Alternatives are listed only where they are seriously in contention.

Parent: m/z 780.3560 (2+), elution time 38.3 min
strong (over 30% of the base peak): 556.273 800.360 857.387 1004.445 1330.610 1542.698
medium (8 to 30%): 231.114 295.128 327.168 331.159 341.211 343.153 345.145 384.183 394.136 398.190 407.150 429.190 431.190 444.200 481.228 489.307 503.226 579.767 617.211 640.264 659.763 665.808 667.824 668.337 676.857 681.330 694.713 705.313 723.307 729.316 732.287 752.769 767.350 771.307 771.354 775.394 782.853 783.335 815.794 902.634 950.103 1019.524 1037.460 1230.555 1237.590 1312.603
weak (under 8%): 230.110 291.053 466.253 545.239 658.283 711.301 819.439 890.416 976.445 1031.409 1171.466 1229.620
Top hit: DPFGGPSAAGFPGATPN (90%)
Formula: C70H98N18O23; Monoisotopic mass: 1558.7052 Da; Intensity explained: 44%; Cleavages seen: 7 of 16; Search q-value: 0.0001; Protein match: Uncharacterized protein (CCNA_02295, A0A0H3C8Q2); Organism: Caulobacter vibrioides; Order taken from the database: D1-S7, P12-A14, P16-N17
Labelled peaks: 230.110 [y2]; 327.168 [internal PSAA]; 331.159 [y3]; 384.183 [y4-H2O]; 556.273 [y6]; 640.264 [b7-H2O]; 658.283 [b7]; 711.301 [b8-H2O]; 729.316 [b8]; 771.354 [precursor-H2O^2]; 800.360 [b9]; 857.387 [b10]; 1004.445 [b11]; 1312.603 [b15-H2O]; 1330.610 [b15]

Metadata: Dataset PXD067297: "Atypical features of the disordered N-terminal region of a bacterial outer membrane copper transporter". The sample originates from Caulobacter vibrioides NA1000. Digestion: trypsin. The instrument used was timsTOF Pro.